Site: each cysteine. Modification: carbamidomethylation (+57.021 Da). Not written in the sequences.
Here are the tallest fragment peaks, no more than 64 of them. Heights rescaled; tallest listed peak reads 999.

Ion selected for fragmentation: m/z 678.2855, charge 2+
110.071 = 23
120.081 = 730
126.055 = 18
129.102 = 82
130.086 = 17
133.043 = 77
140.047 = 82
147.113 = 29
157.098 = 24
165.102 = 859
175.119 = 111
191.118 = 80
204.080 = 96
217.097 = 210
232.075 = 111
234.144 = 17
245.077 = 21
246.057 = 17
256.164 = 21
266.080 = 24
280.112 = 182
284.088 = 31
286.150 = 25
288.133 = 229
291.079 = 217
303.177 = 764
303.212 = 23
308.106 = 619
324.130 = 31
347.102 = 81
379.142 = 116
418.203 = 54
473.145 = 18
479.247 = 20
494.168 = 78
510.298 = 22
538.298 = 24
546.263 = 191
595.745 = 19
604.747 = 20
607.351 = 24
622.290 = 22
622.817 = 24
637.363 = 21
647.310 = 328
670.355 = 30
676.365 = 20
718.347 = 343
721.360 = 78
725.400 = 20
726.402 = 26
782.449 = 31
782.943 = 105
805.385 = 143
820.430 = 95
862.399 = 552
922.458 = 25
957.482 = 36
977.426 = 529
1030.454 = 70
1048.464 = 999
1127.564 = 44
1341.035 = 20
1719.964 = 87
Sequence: FCADGSATGADQR, probability 0.99
Elemental formula: C53H82N18O22S
Calculated mass: 1354.5572 Da
Precursor mass error: -0.5 ppm
Bond coverage: 11 of 12
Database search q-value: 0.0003
Order not shown by the fragments: G9-A10
Ion assignments:
110.071 = 23 "unknown"
120.081 = 730 "F immonium"
126.055 = 18 "unknown"
129.102 = 82 "unknown"
130.086 = 17 "unknown"
133.043 = 77 "C(cam) immonium"
140.047 = 82 "unknown"
147.113 = 29 "unknown"
157.098 = 24 "unknown"
165.102 = 859 "unknown"
175.119 = 111 "y1"
191.118 = 80 "unknown"
204.080 = 96 "int(CA-28)"
217.097 = 210 "unknown"
232.075 = 111 "int(CA)"
234.144 = 17 "unknown"
245.077 = 21 "unknown"
246.057 = 17 "unknown"
256.164 = 21 "unknown"
266.080 = 24 "unknown"
280.112 = 182 "a2"
284.088 = 31 "unknown"
286.150 = 25 "y2-17"
288.133 = 229 "unknown"
291.079 = 217 "unknown"
303.177 = 764 "y2"
303.212 = 23 "unknown"
308.106 = 619 "b2"
324.130 = 31 "unknown"
347.102 = 81 "int(CAD)"
379.142 = 116 "b3"
418.203 = 54 "y3"
473.145 = 18 "unknown"
479.247 = 20 "unknown"
494.168 = 78 "b4"
510.298 = 22 "unknown"
538.298 = 24 "unknown"
546.263 = 191 "y5"
595.745 = 19 "y12-18^2"
604.747 = 20 "y12^2"
607.351 = 24 "unknown"
622.290 = 22 "unknown"
622.817 = 24 "unknown"
637.363 = 21 "unknown"
647.310 = 328 "y6"
670.355 = 30 "unknown"
676.365 = 20 "unknown"
718.347 = 343 "y7"
721.360 = 78 "unknown"
725.400 = 20 "unknown"
726.402 = 26 "unknown"
782.449 = 31 "unknown"
782.943 = 105 "unknown"
805.385 = 143 "y8"
820.430 = 95 "unknown"
862.399 = 552 "y9"
922.458 = 25 "unknown"
957.482 = 36 "unknown"
977.426 = 529 "y10"
1030.454 = 70 "y11-18"
1048.464 = 999 "y11"
1127.564 = 44 "unknown"
1341.035 = 20 "unknown"
1719.964 = 87 "unknown"

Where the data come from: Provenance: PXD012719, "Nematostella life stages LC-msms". Organism of origin: Nematostella vectensis. Enzyme used for proteolysis: trypsin. Instrument = Q Exactive. Fragment m/z values are singly charged equivalents where a charge could be assigned, and as recorded otherwise.